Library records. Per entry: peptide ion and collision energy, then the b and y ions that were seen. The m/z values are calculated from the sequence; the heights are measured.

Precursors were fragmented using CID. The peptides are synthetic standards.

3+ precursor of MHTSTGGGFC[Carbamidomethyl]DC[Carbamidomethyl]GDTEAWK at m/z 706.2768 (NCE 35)
269.107 (500) = b2
308.131 (100) = b6²⁺
333.192 (2300) = y2
365.153 (200) = b8²⁺
370.154 (300) = b3
403.688 (100) = y7²⁺
404.229 (2300) = y3
438.687 (1200) = b9²⁺
457.186 (200) = b4
483.703 (2300) = y8²⁺
518.702 (1899) = b10²⁺
533.272 (1700) = y4
541.216 (2000) = y9²⁺
558.234 (1200) = b5
576.216 (4199) = b11²⁺
615.255 (600) = b6
621.232 (9502) = y10²⁺
634.320 (3101) = y5
656.231 (4199) = b12²⁺
672.277 (1000) = b7
684.742 (1500) = b13²⁺
694.766 (5200) = y11²⁺
723.277 (600) = y12²⁺
729.298 (3501) = b8
742.255 (3301) = b14²⁺
749.346 (2200) = y6
751.787 (900) = y13²⁺
780.298 (1400) = y14²⁺
792.779 (1899) = b15²⁺
806.368 (10000) = y7
830.822 (1000) = y15²⁺
857.301 (3601) = b16²⁺
874.338 (200) = y16²⁺
876.367 (7002) = b9
892.819 (6201) = b17²⁺
924.862 (900) = y17²⁺
966.399 (4900) = y8
985.859 (9399) = b18²⁺
993.391 (100) = y18²⁺
1036.397 (2000) = b10
1081.426 (7900) = y9
1151.424 (1500) = b11
1241.456 (2300) = y10

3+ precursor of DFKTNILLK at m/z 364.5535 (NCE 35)
130.602 (1236) = y2²⁺
147.113 (1686) = y1
187.144 (1461) = y3²⁺
243.686 (899) = y4²⁺
246.626 (225) = b4²⁺
260.197 (4270) = y2
263.103 (674) = b2
300.708 (5732) = y5²⁺
303.648 (674) = b5²⁺
351.231 (1798) = y6²⁺
373.281 (10000) = y3
391.198 (225) = b3
415.279 (5283) = y7²⁺
416.732 (1236) = b7²⁺
473.274 (337) = b8²⁺
486.365 (1461) = y4
488.813 (3821) = y8²⁺
492.245 (225) = b4
600.408 (787) = y5
606.288 (3933) = b5
701.456 (337) = y6
719.372 (1686) = b6
832.456 (225) = b7

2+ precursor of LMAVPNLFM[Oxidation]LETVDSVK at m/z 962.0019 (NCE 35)
316.169 (700) = b3
333.213 (300) = y3
415.237 (1100) = b4
448.240 (400) = y4
547.309 (200) = y5
648.356 (600) = y6
739.417 (400) = b7
754.887 (10000) = y13²⁺
777.399 (600) = y7
804.421 (1600) = y14²⁺
839.940 (400) = y15²⁺
886.486 (200) = b8
890.483 (500) = y8
905.460 (200) = y16²⁺
1033.521 (200) = b9
1037.518 (600) = y9
1146.605 (200) = b10
1184.587 (1100) = y10
1275.648 (300) = b11
1297.671 (300) = y11
1411.714 (300) = y12
1475.764 (300) = b13
1508.766 (9702) = y13
1590.791 (100) = b14
1607.835 (100) = y14
1678.872 (100) = y15

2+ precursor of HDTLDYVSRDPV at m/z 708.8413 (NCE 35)
215.139 (800) = y2
253.093 (2300) = b2
330.166 (300) = y3
354.141 (600) = b3
467.225 (500) = b4
486.267 (600) = y4
544.262 (800) = b9²⁺
573.299 (2500) = y5
582.252 (2900) = b5
582.798 (800) = y10²⁺
601.775 (10000) = b10²⁺
640.312 (100) = y11²⁺
650.302 (1300) = b11²⁺
672.367 (1801) = y6
745.315 (800) = b6
835.431 (4800) = y7
844.384 (1500) = b7
931.416 (300) = b8
950.458 (3101) = y8
1063.542 (1600) = y9
1087.517 (800) = b9
1164.589 (3799) = y10
1202.544 (4299) = b10
1279.616 (1801) = y11

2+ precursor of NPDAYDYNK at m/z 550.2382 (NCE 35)
212.103 (700) = b2
261.156 (400) = y2
327.130 (200) = b3
398.167 (1000) = b4
424.219 (1600) = y3
444.690 (200) = y7²⁺
493.217 (10000) = y8²⁺
539.246 (1600) = y4
561.230 (200) = b5
676.257 (900) = b6
702.309 (3799) = y5
773.346 (4399) = y6
839.321 (500) = b7
888.373 (2600) = y7
953.364 (200) = b8
985.426 (200) = y8

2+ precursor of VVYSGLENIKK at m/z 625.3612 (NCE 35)
199.144 (600) = b2
275.208 (300) = y2
362.207 (300) = b3
388.292 (100) = y3
401.245 (200) = y7²⁺
444.761 (400) = y8²⁺
449.239 (300) = b4
502.335 (700) = y4
526.293 (10000) = y9²⁺
575.827 (1500) = y10²⁺
631.377 (200) = y5
744.461 (500) = y6
748.388 (200) = b7
801.483 (1899) = y7
862.430 (200) = b8
888.515 (3000) = y8
975.515 (700) = b9
1051.578 (4600) = y9
1103.609 (200) = b10

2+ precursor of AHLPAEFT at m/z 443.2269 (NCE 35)
267.134 (4443) = y2
322.187 (555) = b3
383.698 (6665) = b7²⁺
490.277 (555) = b5
619.320 (6665) = b6
766.388 (10000) = b7

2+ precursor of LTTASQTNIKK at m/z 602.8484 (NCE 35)
215.139 (1000) = b2
275.208 (1200) = y2
316.187 (200) = b3
387.224 (300) = b4
388.292 (500) = y3
409.740 (800) = y7²⁺
445.259 (700) = y8²⁺
474.256 (300) = b5
495.783 (10000) = y9²⁺
502.335 (1000) = y4
529.796 (100) = b10²⁺
546.306 (4099) = y10²⁺
703.362 (200) = b7
731.441 (1801) = y6
817.405 (300) = b8
818.473 (6299) = y7
889.510 (3401) = y8
930.489 (1300) = b9
990.558 (4800) = y9
1058.584 (600) = b10
1091.605 (300) = y10

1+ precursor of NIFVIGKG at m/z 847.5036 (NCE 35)
261.156 (300) = y3
374.240 (2600) = y4
375.203 (10000) = b3
473.308 (1700) = y5
474.271 (9800) = b4
587.355 (2900) = b5
620.377 (1200) = y6
644.377 (1400) = b6
733.461 (600) = y7
772.472 (1899) = b7

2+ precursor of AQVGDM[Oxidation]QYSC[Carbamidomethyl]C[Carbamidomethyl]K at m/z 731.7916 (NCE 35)
299.171 (900) = b3
307.143 (600) = y2
356.193 (100) = b4
467.174 (1100) = y3
471.220 (500) = b5
554.206 (3701) = y4
582.710 (100) = y9²⁺
618.255 (400) = b6
632.244 (10000) = y10²⁺
696.273 (500) = y11²⁺
717.269 (1500) = y5
746.314 (400) = b7
845.328 (1000) = y6
909.377 (1500) = b8
992.363 (1300) = y7
996.409 (500) = b9
1107.390 (700) = y8
1156.440 (400) = b10
1164.412 (4900) = y9
1263.480 (2700) = y10
1316.470 (400) = b11

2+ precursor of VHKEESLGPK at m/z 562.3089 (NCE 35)
237.135 (5508) = b2
244.166 (290) = y2
301.187 (435) = y3
365.230 (580) = b3
414.271 (145) = y4
444.245 (435) = y8²⁺
489.256 (1449) = b9²⁺
494.272 (1014) = b4
501.303 (580) = y5
512.775 (8262) = y9²⁺
623.315 (290) = b5
630.346 (2319) = y6
759.388 (4348) = y7
823.431 (290) = b7
880.452 (145) = b8
887.483 (10000) = y8
977.505 (870) = b9

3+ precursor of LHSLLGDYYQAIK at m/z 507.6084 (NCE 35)
147.113 (600) = y1
230.150 (100) = y4²⁺
251.150 (300) = b2
260.197 (1100) = y2
282.679 (300) = b5²⁺
311.190 (1200) = b6²⁺
331.234 (1200) = y3
368.703 (2200) = b7²⁺
393.213 (4099) = y6²⁺
450.727 (8301) = y7²⁺
451.266 (1600) = b4
459.293 (4199) = y4
479.237 (1500) = y8²⁺
531.766 (1899) = b9²⁺
535.779 (300) = y9²⁺
564.350 (2100) = b5
595.796 (1700) = b10²⁺
621.372 (1000) = b6
622.356 (8799) = y5
631.314 (4399) = b11²⁺
635.838 (200) = y11²⁺
687.856 (10000) = b12²⁺
736.399 (3000) = b7
785.419 (2000) = y6
899.462 (800) = b8
900.446 (800) = y7
957.468 (500) = y8
1261.621 (100) = b11

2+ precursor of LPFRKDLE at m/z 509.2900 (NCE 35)
211.144 (200) = b2
261.145 (500) = y2
330.687 (100) = y5²⁺
358.213 (200) = b3
379.221 (3101) = b6²⁺
404.222 (600) = y6²⁺
435.763 (3301) = b7²⁺
452.748 (10000) = y7²⁺
642.409 (700) = b5
660.367 (900) = y5
757.436 (2100) = b6
807.436 (1100) = y6
870.520 (400) = b7
904.489 (800) = y7